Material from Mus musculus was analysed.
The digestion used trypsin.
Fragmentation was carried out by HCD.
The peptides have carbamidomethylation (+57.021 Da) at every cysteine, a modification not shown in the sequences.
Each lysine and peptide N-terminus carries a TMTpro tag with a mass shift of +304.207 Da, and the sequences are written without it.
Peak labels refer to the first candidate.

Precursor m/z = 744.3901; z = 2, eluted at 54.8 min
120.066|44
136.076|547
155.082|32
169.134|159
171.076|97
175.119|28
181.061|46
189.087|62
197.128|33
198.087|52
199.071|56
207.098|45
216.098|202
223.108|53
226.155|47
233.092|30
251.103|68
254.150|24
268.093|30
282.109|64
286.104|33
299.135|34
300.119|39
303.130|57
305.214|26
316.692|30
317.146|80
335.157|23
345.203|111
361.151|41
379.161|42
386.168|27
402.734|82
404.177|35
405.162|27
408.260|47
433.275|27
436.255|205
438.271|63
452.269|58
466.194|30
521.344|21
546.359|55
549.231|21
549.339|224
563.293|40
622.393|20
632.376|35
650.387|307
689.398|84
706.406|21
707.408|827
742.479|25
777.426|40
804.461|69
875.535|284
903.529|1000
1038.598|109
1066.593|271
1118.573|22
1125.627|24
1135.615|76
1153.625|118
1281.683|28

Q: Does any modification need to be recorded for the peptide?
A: No, nothing to report.

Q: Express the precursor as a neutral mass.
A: That works out to 1486.766 Da: (m/z − 1.00728) × 2.

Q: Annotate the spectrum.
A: y1 at 120.066 | immonium Y at 136.076 | internal GP at 155.082 | internal PV-CO at 169.134 | y2-H2O at 189.087 | internal PV at 197.128 | internal SQ-H2O at 198.087 | y2 at 207.098 | internal SQ at 216.098 | internal YS-CO at 223.108 | internal YS-H2O at 233.092 | internal YS at 251.103 | internal GPV at 254.150 | internal SQS at 303.130 | tag ion at 305.214 | y3-H2O at 317.146 | y3 at 335.157 | internal YSQ-H2O at 361.151 | internal YSQ at 379.161 | y4-H2O at 404.177 | y4-NH3 at 405.162 | a1 at 408.260 | b1 at 436.255 | internal YSQS at 466.194 | a2 at 521.344 | b2 at 549.339 | a3 at 622.393 | b3-H2O at 632.376 | b3 at 650.387 | b4-H2O at 689.398 | b4 at 707.408 | b5 at 804.461 | a6 at 875.535 | b6 at 903.529 | a7 at 1038.598 | b7 at 1066.593 | a8 at 1125.627 | b8-H2O at 1135.615 | b8 at 1153.625 | b9 at 1281.683

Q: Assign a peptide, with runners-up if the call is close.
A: MLTGPVYSQST
Estimated confidence: 99%

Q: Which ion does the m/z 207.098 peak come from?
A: That's y2 at m/z 207.098, in other words the last 2 residues (ST), charge 1+.

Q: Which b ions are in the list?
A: b1, b2, b3, b4, b5, b6, b7, b8 and b9.

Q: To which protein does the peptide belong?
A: Cullin-associated NEDD8-dissociated protein 1 (Cand1, Q6ZQ38), residues 778 to 788.